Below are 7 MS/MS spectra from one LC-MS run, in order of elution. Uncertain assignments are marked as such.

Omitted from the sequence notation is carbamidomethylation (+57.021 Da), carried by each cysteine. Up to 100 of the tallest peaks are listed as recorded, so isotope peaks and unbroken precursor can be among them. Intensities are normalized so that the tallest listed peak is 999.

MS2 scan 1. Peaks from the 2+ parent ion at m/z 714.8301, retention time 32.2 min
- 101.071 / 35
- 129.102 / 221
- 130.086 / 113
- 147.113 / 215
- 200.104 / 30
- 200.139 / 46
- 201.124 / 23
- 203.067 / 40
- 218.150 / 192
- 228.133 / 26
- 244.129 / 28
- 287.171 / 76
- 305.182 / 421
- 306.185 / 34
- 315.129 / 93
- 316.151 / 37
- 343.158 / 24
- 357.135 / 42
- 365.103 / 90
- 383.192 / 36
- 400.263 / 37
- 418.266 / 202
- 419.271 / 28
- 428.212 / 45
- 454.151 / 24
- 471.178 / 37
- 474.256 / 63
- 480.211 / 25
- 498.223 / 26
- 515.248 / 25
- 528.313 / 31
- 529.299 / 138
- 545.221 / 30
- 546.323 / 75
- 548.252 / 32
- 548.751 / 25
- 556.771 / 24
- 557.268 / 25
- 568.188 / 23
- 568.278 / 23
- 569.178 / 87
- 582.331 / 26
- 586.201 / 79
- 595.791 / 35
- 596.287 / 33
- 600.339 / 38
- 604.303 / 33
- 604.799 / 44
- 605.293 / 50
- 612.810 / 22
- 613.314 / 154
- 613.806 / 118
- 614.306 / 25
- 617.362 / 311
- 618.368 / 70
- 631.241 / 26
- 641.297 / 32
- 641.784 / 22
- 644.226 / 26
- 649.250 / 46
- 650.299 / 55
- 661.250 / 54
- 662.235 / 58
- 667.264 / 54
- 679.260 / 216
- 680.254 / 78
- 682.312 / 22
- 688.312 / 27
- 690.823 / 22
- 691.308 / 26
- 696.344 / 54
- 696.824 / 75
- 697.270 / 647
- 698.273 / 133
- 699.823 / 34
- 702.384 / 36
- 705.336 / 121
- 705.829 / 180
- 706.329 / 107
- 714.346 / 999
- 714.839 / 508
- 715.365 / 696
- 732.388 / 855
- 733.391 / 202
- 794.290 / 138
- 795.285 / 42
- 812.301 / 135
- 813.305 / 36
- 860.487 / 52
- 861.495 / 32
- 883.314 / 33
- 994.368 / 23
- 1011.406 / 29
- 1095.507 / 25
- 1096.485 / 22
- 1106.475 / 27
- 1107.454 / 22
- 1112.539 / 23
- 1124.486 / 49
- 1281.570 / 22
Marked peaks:
* 147.11 = y1+
* 218.15 = y2+
* 305.18 = y3+
* 418.27 = y4+
* 546.32 = y5+
* 617.36 = y6+
* 732.39 = y7+
* 860.49 = y8+
* 557.27 = y10++
* 613.81 = y11++
* 203.07 = b2+
* 316.15 = b3+
* 569.18 = b5+
* 697.27 = b6+
* 812.30 = b7+
* 1011.41 = b9+
* 1124.49 = b10+
* 641.78 = b12++
* 129.10 = y1-H2O+
* 130.09 = y1-NH3+
* 200.14 = y2-H2O+
* 201.12 = y2-NH3+
* 287.17 = y3-H2O+
* 400.26 = y4-H2O+
* 528.31 = y5-H2O+
* 529.30 = y5-NH3+
* 600.34 = y6-NH3+
* 1095.51 = y10-H2O+
* 1096.49 = y10-NH3+
* 548.25 = y10-H2O++
* 604.80 = y11-H2O++
* 605.29 = y11-NH3++
* 679.26 = b6-H2O+
* 680.25 = b6-NH3+
* 794.29 = b7-H2O+
* 994.37 = b9-NH3+
* 1106.48 = b10-H2O+
* 1107.45 = b10-NH3+
* 705.83 = precursor-H2O++
* 200.10 = AQ internal
* 228.13 = LN internal
* 244.13 = KD internal
* 315.13 = DAQ internal
* 428.21 = DAQL internal
* 454.15 = D(al)KDA internal
* 101.07 = immonium Q
* 306.19 = y3+ isotope
* 419.27 = y4+ isotope
* 548.75 = y10-H2O++ isotope
* 614.31 = y11++ isotope
* 618.37 = y6+ isotope
* 698.27 = b6+ isotope
* 706.33 = precursor-H2O++ isotope
* 733.39 = y7+ isotope
* 813.31 = b7+ isotope
* 861.50 = y8+ isotope
Interpretation: SDLNDKDAQLSAK plus an aluminium ion in place of three protons (+23.958 Da), site not determined (prob. 90%)
Taxon: Segatella baroniae | Measured neutral mass: 1427.646 Da

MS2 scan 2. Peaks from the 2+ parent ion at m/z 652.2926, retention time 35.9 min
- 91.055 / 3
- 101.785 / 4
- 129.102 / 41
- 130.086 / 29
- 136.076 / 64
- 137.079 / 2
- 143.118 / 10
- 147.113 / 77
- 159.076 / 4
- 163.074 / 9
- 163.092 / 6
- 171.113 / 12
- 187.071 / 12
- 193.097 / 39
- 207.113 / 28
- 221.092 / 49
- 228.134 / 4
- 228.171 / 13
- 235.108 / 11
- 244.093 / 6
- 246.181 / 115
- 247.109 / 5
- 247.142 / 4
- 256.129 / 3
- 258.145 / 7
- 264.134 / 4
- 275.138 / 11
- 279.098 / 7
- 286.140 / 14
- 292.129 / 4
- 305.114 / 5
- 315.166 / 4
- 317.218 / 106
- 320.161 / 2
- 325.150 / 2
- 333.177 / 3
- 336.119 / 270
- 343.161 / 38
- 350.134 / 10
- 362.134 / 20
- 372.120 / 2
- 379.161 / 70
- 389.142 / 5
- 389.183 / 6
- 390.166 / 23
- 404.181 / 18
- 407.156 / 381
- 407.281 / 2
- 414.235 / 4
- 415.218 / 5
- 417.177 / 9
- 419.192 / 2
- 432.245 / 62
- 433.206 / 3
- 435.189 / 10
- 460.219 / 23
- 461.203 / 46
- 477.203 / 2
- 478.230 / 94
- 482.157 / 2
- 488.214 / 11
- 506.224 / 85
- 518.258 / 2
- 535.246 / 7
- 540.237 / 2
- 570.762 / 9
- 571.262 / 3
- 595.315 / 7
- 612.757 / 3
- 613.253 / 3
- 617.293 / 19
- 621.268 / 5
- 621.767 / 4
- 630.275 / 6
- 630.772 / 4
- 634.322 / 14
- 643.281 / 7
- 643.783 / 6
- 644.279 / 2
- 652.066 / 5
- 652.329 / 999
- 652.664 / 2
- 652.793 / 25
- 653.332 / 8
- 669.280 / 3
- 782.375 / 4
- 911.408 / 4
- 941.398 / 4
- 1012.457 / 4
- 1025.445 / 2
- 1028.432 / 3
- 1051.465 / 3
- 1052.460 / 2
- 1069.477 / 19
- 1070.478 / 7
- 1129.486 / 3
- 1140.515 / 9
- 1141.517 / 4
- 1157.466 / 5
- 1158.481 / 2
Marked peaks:
* 147.11 = y1+
* 333.18 = y3+
* 518.26 = y5+
* 669.28 = y6+
* 911.41 = y8+
* 1012.46 = y9+
* 1069.48 = y10+
* 535.25 = y10++
* 1140.52 = y11+
* 570.76 = y11++
* 235.11 = b2+
* 292.13 = b3+
* 1028.43 = b10+
* 1157.47 = b11+
* 129.10 = y1-H2O+
* 130.09 = y1-NH3+
* 258.15 = y2-H2O+
* 315.17 = y3-H2O+
* 1051.47 = y10-H2O+
* 617.29 = b6-H2O+
* 207.11 = a2+
* 264.13 = a3+
* 643.28 = precursor-H2O++
* 136.08 = immonium Y
* 137.08 = immonium Y isotope
* 571.26 = y11++ isotope
* 643.78 = precursor-H2O++ isotope
* 644.28 = precursor-H2O++ 2nd isotope
* 1052.46 = y10-H2O+ isotope
* 1070.48 = y10+ isotope
* 1141.52 = y11+ isotope
Interpretation: YAGTELEANGEK and a sodium ion in place of a proton (+21.982 Da), position not fixed by the fragments (prob. 75%) or other (prob. 25%)
Measured neutral mass: 1302.571 Da

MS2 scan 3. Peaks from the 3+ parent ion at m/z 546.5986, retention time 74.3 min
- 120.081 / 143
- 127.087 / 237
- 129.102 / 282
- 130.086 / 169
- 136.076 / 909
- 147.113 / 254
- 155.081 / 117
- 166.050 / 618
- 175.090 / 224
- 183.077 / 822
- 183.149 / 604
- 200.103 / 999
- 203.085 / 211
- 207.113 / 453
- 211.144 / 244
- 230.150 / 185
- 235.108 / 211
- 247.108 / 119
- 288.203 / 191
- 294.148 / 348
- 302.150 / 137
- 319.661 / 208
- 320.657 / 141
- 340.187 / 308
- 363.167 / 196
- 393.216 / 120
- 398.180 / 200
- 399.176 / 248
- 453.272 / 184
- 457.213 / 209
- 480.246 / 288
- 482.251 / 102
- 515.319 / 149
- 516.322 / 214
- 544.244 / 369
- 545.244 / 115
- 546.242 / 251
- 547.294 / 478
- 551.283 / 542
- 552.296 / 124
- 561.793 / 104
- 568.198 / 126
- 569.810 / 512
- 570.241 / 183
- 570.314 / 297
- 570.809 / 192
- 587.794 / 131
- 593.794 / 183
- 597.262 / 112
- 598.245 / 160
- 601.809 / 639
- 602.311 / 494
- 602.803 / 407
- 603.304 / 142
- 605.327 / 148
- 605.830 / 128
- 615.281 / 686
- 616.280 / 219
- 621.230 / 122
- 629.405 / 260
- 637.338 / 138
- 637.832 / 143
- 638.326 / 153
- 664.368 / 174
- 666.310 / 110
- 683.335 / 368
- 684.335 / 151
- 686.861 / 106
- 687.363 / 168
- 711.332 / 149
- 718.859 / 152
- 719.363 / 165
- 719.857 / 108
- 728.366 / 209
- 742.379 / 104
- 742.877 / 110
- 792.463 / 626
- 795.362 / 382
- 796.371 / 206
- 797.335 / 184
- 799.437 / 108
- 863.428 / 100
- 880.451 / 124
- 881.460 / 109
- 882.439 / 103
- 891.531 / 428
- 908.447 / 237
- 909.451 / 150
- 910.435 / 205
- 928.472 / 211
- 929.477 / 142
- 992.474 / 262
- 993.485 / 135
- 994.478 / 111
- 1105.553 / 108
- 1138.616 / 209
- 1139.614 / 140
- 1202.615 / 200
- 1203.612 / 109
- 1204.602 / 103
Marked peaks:
* 147.11 = y1+
* 294.15 = y2+
* 457.21 = y3+
* 544.24 = y4+
* 615.28 = y5+
* 728.37 = y6+
* 602.80 = y10++
* 200.10 = b2+
* 363.17 = b3+
* 797.34 = b7+
* 129.10 = y1-H2O+
* 130.09 = y1-NH3+
* 230.15 = y2-CH4SO+
* 393.22 = y3-CH4SO+
* 480.25 = y4-CH4SO+
* 551.28 = y5-CH4SO+
* 664.37 = y6-CH4SO+
* 711.33 = y6-NH3+
* 593.79 = y10-H2O++
* 183.08 = b2-NH3+
* 136.08 = immonium Y
* 545.24 = y4+ isotope
* 603.30 = y10++ isotope
* 616.28 = y5+ isotope
Interpretation: AQYAPIELIASYM(ox)K + an aluminium ion in place of three protons (+23.958 Da) (site open) (prob. 90%)
Taxon: Segatella baroniae | Measured neutral mass: 1636.774 Da

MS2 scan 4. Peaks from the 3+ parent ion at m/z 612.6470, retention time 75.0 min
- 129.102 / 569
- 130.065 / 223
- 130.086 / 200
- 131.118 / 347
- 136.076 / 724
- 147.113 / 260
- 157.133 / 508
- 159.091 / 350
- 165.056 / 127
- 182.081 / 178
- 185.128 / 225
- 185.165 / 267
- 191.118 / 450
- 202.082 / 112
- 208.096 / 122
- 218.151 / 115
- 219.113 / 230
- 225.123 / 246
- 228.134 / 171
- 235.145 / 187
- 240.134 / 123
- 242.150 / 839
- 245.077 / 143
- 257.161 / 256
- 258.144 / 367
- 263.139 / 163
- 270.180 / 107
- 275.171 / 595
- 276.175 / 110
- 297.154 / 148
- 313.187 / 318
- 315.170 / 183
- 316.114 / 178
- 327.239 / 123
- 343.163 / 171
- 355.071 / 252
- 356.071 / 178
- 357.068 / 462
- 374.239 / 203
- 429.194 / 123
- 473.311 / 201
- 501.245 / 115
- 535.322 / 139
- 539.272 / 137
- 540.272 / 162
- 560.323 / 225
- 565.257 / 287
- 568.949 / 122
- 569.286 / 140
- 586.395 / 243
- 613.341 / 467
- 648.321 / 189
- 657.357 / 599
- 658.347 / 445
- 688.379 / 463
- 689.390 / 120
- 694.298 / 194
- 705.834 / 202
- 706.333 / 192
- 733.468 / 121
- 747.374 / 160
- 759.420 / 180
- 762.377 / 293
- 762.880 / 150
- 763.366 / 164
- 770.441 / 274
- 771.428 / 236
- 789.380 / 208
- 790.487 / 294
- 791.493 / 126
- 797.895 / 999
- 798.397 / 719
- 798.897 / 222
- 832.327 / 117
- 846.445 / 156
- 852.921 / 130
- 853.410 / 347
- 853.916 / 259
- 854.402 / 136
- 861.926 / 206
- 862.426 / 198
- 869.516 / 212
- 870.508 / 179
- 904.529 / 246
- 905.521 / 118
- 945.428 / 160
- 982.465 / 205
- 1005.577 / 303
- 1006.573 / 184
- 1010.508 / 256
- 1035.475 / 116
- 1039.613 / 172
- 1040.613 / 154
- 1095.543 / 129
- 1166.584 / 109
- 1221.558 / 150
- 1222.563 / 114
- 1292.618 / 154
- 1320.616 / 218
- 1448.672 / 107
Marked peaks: none
Interpretation: not identified
Measured neutral mass: 1834.919 Da

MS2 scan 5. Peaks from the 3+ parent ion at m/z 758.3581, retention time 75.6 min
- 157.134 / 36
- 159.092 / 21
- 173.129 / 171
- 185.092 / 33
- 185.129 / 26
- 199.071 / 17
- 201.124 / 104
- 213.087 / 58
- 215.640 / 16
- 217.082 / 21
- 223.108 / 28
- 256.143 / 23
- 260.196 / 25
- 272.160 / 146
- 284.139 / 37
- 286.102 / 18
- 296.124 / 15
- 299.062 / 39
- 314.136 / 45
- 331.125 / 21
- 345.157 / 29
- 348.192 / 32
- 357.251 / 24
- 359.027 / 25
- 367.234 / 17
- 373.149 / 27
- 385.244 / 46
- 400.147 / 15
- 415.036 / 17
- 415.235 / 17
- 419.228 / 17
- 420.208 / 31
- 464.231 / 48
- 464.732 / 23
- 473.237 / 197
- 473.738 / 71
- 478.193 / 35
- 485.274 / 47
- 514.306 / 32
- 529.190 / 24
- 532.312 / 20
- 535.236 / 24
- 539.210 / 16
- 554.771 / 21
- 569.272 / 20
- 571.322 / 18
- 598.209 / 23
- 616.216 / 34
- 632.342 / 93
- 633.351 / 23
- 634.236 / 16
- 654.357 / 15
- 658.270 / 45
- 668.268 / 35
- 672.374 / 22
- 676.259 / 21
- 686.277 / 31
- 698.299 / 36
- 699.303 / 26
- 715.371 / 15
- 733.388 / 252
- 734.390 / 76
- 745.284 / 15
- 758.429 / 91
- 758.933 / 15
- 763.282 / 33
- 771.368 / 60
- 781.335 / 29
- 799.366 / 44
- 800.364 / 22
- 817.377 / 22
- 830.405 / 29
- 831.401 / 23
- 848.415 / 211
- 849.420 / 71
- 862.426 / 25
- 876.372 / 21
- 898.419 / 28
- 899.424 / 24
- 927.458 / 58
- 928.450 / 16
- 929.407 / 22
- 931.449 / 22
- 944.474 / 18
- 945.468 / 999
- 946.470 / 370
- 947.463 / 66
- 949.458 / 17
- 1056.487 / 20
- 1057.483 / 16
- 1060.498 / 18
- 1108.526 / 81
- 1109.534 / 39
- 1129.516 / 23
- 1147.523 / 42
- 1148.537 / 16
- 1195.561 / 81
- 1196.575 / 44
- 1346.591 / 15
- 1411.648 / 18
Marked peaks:
* 260.20 = y2+
* 485.27 = y5+
* 632.34 = y6+
* 733.39 = y7+
* 848.42 = y8+
* 945.47 = y9+
* 473.24 = y9++
* 1108.53 = y10+
* 554.77 = y10++
* 1195.56 = y11+
* 1411.65 = y13+
* 201.12 = b2+
* 272.16 = b3+
* 385.24 = b4+
* 532.31 = b5+
* 862.43 = b9+
* 949.46 = b10+
* 715.37 = y7-H2O+
* 830.41 = y8-H2O+
* 927.46 = y9-H2O+
* 928.45 = y9-NH3+
* 464.23 = y9-H2O++
* 367.23 = b4-H2O+
* 514.31 = b5-H2O+
* 571.32 = b6-H2O+
* 672.37 = b7-H2O+
* 931.45 = b10-H2O+
* 1060.50 = b11-H2O+
* 1147.52 = b12-H2O+
* 173.13 = a2+
* 357.25 = a4+
* 157.13 = AL-CO internal
* 185.09 = PD-CO internal
* 185.13 = AL internal
* 199.07 = SE-H2O internal
* 213.09 = PD internal
* 217.08 = SE internal
* 296.12 = PDT-H2O internal
* 314.14 = PDT internal
* 331.13 = GTGD internal
* 373.15 = FN(-nh3)GA internal
* 419.23 = LFGT internal
* 464.73 = y9-H2O++ isotope
* 473.74 = y9++ isotope
* 633.35 = y6+ isotope
* 734.39 = y7+ isotope
* 831.40 = y8-H2O+ isotope
* 849.42 = y8+ isotope
* 946.47 = y9+ isotope
* 1109.53 = y10+ isotope
Interpretation: TVALFGTGDSESYPDTFN(-nh3)GALK (prob. 70%) or other (prob. 30%)
Measured neutral mass: 2272.052 Da

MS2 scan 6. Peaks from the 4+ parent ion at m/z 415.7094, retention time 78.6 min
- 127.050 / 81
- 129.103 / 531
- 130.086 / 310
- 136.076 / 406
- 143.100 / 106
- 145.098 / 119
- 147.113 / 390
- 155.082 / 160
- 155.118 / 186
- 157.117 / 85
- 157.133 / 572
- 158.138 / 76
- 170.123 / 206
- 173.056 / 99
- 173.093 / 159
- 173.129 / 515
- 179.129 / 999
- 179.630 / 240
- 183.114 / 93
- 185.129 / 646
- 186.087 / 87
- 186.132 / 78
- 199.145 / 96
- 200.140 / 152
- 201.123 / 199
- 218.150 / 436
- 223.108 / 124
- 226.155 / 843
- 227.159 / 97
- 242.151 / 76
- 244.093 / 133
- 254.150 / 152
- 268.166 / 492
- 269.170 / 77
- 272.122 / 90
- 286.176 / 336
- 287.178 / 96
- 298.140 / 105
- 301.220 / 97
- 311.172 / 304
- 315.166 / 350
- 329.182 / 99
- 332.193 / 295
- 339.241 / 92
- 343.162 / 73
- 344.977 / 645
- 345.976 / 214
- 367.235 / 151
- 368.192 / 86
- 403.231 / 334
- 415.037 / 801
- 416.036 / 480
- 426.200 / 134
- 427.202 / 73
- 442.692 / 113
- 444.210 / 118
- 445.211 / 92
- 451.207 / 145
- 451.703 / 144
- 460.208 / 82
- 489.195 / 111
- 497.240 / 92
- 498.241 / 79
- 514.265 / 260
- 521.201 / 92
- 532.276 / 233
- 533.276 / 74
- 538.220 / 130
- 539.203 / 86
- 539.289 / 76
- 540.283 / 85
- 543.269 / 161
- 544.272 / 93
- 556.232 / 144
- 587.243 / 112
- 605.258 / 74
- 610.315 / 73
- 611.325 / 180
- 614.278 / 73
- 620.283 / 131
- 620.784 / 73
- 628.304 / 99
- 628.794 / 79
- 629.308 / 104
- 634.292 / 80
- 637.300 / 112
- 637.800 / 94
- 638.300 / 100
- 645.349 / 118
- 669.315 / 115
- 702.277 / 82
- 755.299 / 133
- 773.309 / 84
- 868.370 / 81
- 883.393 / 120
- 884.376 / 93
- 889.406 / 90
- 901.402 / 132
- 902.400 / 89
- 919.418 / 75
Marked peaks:
* 147.11 = y1+
* 218.15 = y2+
* 332.19 = y3+
* 403.23 = y4+
* 556.23 = y5+
* 669.32 = y6+
* 919.42 = y8+
* 460.21 = y8++
* 185.13 = b2+
* 286.18 = b3+
* 129.10 = y1-H2O+
* 130.09 = y1-NH3+
* 200.14 = y2-H2O+
* 201.12 = y2-NH3+
* 315.17 = y3-NH3+
* 538.22 = y5-H2O+
* 539.20 = y5-NH3+
* 901.40 = y8-H2O+
* 451.21 = y8-H2O++
* 543.27 = y10-H2O++
* 268.17 = b3-H2O+
* 367.24 = b4-H2O+
* 539.29 = b6-H2O+
* 610.32 = b7-H2O+
* 157.13 = a2+
* 244.09 = GDA internal
* 272.12 = VGD internal
* 329.18 = ATVG internal
* 343.16 = VGDA internal
* 136.08 = immonium Y
* 158.14 = a2+ isotope
* 186.13 = b2+ isotope
* 269.17 = b3-H2O+ isotope
* 287.18 = b3+ isotope
* 902.40 = y8-H2O+ isotope
Interpretation: IATVGDAISYIEANAK plus an aluminium ion in place of three protons (+23.958 Da), site not determined (prob. 90%)
Taxon: Segatella baroniae | Measured neutral mass: 1658.808 Da

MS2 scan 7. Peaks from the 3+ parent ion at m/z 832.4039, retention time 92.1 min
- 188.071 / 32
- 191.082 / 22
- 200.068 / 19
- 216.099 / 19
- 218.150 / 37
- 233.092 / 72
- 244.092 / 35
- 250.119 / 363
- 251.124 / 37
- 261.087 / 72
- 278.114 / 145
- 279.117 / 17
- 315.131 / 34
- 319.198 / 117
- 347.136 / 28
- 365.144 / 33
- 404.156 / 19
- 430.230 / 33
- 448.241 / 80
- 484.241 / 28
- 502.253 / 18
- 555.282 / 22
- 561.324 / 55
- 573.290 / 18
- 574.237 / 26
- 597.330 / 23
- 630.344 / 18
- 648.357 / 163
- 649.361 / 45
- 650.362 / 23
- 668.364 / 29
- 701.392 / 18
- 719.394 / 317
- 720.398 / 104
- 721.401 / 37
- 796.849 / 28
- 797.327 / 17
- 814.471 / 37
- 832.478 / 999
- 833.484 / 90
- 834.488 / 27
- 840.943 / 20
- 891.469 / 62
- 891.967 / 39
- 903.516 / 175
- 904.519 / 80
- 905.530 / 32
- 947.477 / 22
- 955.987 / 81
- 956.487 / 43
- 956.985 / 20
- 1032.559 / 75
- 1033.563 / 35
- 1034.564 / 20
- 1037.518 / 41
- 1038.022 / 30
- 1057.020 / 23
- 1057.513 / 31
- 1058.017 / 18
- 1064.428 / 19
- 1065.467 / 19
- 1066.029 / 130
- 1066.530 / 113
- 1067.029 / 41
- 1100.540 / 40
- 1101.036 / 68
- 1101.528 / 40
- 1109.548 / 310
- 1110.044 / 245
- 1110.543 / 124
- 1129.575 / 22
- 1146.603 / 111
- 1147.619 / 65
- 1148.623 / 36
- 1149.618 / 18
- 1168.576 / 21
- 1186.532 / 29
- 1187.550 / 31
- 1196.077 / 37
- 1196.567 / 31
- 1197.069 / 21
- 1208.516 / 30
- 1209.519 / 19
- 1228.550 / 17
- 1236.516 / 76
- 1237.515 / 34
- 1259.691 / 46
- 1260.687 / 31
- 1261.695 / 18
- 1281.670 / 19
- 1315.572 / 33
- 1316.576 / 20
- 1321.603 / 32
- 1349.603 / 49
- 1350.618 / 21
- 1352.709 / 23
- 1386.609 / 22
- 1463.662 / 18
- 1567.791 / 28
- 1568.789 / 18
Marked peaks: none
Interpretation: none found
Measured neutral mass: 2494.190 Da

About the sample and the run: Taxonomy: Segatella baroniae B14. The enzyme used for digestion was trypsin. The measurements used Q Exactive HF as the mass spectrometer and HCD for fragmentation.